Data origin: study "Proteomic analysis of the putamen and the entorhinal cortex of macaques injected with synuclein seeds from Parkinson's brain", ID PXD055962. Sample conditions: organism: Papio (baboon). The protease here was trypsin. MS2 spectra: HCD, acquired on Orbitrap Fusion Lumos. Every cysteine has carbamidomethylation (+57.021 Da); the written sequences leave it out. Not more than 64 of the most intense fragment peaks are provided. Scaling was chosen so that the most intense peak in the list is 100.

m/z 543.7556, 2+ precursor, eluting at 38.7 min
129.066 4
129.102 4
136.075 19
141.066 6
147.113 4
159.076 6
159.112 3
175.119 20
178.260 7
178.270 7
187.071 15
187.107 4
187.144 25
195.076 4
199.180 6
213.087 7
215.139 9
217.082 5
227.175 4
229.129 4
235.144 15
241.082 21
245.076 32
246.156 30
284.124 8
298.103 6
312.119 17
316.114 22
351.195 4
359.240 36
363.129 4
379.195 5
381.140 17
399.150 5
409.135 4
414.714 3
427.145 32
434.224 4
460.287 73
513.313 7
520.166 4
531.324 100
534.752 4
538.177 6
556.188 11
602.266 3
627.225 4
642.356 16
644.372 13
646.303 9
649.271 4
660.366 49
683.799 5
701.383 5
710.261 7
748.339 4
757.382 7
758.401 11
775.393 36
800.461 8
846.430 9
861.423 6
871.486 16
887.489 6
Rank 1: (-17.03)-QEADEATLAR, probability 99%
PTMs: cyclisation to pyroglutamate on the N-terminus
Formula: C44H71N13O19
Monoisotopic mass: 1085.4989 Da
Mass error: -2.1 ppm
Intensity explained: 75%
Backbone bonds with an ion: 8 of 9
Protein match: Glial fibrillary acidic protein (GFAP, A0A2I3NFW1)
Measured neutral mass: 1085.497 Da
Fragment annotation: y5 531.32; y4 460.29; y6 660.37; y7 775.39; y3 359.24; b4 427.15; internal-DE 245.08; y2 246.16; internal-TL-CO 187.14; internal-EAD 316.11; b2 241.08; y1 175.12; b3 312.12; y6-H2O 642.36; internal-AD 187.07; b5 556.19; internal-TL 215.14; y8 846.43; a3 284.12; y5-H2O 513.31; a2 213.09; y7-H2O 757.38; b7-H2O 710.26; internal-EAD-H2O 298.10; b5-H2O 538.18; internal-AD-CO 159.08; a4 399.15; y7-H2O++ 379.20; internal-DE-CO 217.08; b4-H2O 409.14; p-H2O++ 534.75; y2-NH3 229.13; b6 627.23; y8-H2O++ 414.71